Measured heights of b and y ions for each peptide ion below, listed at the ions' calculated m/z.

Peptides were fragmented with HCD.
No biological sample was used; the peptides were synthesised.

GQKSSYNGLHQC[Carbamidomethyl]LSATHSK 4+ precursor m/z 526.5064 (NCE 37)
147.113	5	y1
186.087	28	b2
234.145	34	y2
314.182	3	b3
315.664	4	y6^2
371.204	38	y3
372.206	4	y7^2
401.214	10	b4
472.251	43	y4
488.246	10	b5
536.762	5	b10^2
543.289	50	y5
568.270	12	y15^3
584.780	18	y10^2
597.281	3	y16^3
600.791	27	b11^2
630.321	100	y6
639.979	4	y17^3
651.310	15	b6
669.833	20	y12^2
680.807	20	b12^2
726.854	17	y13^2
743.405	12	y7
808.386	4	y14^2
895.418	4	y16^2
903.435	20	y8
1031.494	16	y9
1168.553	12	y10

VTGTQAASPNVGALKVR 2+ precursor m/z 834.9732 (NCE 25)
558.288	12	b6
629.325	25	b7
643.425	25	y6
655.881	25	y13^2
734.915	50	y15^2
785.439	25	y16^2
953.589	100	y9
1040.621	75	y10
1111.658	62	y11
1182.695	38	y12

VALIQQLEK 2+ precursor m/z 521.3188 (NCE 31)
147.113	8	y1
171.113	64	b2
276.155	6	y2
284.197	31	b3
379.724	6	y6^2
389.239	9	y3
397.281	2	b4
436.266	12	y7^2
471.785	2	y8^2
517.298	16	y4
645.357	70	y5
653.398	2	b6
758.441	82	y6
871.525	100	y7
942.562	55	y8

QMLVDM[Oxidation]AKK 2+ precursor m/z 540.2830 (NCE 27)
147.113	43	y1
260.106	45	b2
275.208	10	y2
346.245	7	y3
354.191	12	y6^2
373.190	26	b3
410.733	37	y7^2
467.230	9	b8^2
472.259	4	b4
476.254	12	y8^2
493.280	39	y4
587.286	3	b5
608.307	93	y5
707.376	86	y6
805.358	2	b7
820.460	100	y7
933.453	5	b8
951.500	14	y8

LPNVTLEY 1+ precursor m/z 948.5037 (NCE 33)
211.144	36	b2
311.124	10	y2
325.187	100	b3
424.255	90	b4
525.303	85	b5
638.387	25	b6
767.430	28	b7
835.420	13	y7

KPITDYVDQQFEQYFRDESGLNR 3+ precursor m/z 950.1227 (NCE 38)
175.119	100	y1
226.155	39	b2
289.162	11	y2
339.239	37	b3
402.246	8	y3
440.287	10	b4
459.267	17	y4
546.299	53	y5
555.314	12	b5
628.805	7	y10^2
675.342	81	y6
692.834	34	y11^2
718.377	8	b6
757.355	8	y12^2
790.369	29	y7
817.445	6	b7
830.889	12	y13^2
894.919	9	y14^2
932.472	9	b8
958.948	100	y15^2
1016.461	31	y16^2
1060.531	6	b9
1065.996	18	y17^2
1147.527	45	y18^2
1205.041	14	y19^2
1255.565	19	y20^2
1312.107	10	y21^2
1360.633	8	y22^2

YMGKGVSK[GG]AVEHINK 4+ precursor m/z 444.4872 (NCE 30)
147.113	35	y1
214.119	6	y5^3
256.153	13	y4^2
261.156	46	y2
295.111	8	b2
320.674	4	y5^2
370.208	15	y6^2
374.240	23	y3
405.727	16	y7^2
475.272	41	y12^3
494.279	100	y13^3
511.299	43	y4
526.796	15	y8^2
537.959	96	y14^3
570.312	46	y9^2
619.846	34	y10^2
636.317	5	b6
640.341	61	y5
648.357	98	y11^2
712.404	21	y12^2
739.410	43	y6
740.915	47	y13^2
810.447	44	y7
1139.617	6	y9

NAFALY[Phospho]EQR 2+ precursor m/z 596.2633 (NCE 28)
175.119	9	y1
186.087	26	b2
303.178	6	y2
333.156	38	b3
394.671	10	y5^2
404.193	8	b4
430.189	7	y6^2
432.220	7	y3
503.723	13	y7^2
517.277	1	b5
539.242	1	y8^2
675.250	37	y4
788.334	58	y5
859.371	100	y6
1006.439	58	y7

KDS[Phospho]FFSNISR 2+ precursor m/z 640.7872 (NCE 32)
175.119	25	y1
244.129	92	b2
262.151	19	y2
375.235	9	y3
411.128	5	b3
489.278	18	y4
576.310	75	y5
705.264	2	b5
723.378	91	y6
870.447	100	y7
906.339	3	b7
1019.423	5	b8
1037.445	19	y8
1106.455	1	b9
1152.472	9	y9

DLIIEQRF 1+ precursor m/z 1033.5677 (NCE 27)
229.118	6	b2
322.187	5	y2
342.202	20	b3
450.246	55	y3
455.286	8	b4
579.289	5	y4
584.329	8	b5
692.373	3	y5
712.388	4	b6
805.457	3	y6
868.489	24	b7
918.541	100	y7

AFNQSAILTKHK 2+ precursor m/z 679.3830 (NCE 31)
147.113	22	y1
219.113	45	b2
284.172	58	y2
333.156	28	b3
412.267	19	y3
461.214	13	b4
513.314	46	y4
548.246	11	b5
570.330	60	y10^2
606.330	5	b11^2
619.283	9	b6
626.398	51	y5
643.864	22	y11^2
732.367	6	b7
739.482	42	y6
810.520	49	y7
845.452	4	b8
897.552	100	y8
946.499	3	b9
1025.610	24	y9
1139.653	31	y10

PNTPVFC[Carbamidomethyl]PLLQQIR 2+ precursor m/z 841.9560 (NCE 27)
175.119	9	y1
212.103	49	b2
288.203	4	y2
313.151	95	b3
410.203	2	b4
416.262	9	y3
509.272	17	b5
514.289	3	y8^2
544.320	17	y4
587.824	4	y9^2
656.340	12	b6
657.404	8	y5
685.884	76	y11^2
736.408	42	y12^2
770.488	3	y6
793.430	2	y13^2
816.371	13	b7
867.541	91	y7
1026.508	2	b9
1027.572	58	y8
1139.592	3	b10
1174.640	59	y9
1267.650	2	b11
1273.708	12	y10
1370.761	100	y11
1471.809	12	y12
1585.852	2	y13

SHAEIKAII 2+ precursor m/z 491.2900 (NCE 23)
132.102	10	y1
225.098	76	b2
245.186	14	y2
296.135	15	b3
316.223	2	y3
333.682	3	b6^2
369.201	13	b7^2
425.178	12	b4
425.743	100	b8^2
444.318	6	y4
447.774	19	y8^2
538.262	17	b5
557.402	5	y5
666.357	16	b6
686.445	13	y6
737.394	27	b7
757.482	66	y7
850.478	16	b8

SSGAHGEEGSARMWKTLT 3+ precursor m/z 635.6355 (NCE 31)
120.066	24	y1
175.071	12	b2
232.093	22	b3
233.150	36	y2
303.130	14	b4
334.197	4	y3
440.189	42	b5
462.292	6	y4
497.210	7	b6
563.747	11	b12^2
575.805	12	y10^2
626.253	9	b7
629.267	13	b13^2
640.327	8	y11^2
704.848	4	y12^2
722.307	33	b14^2
733.359	49	y13^2
755.295	9	b8
779.412	3	y6
786.355	100	b15^2
801.888	37	y14^2
836.878	31	b16^2
865.918	8	y16^2
893.420	8	b17^2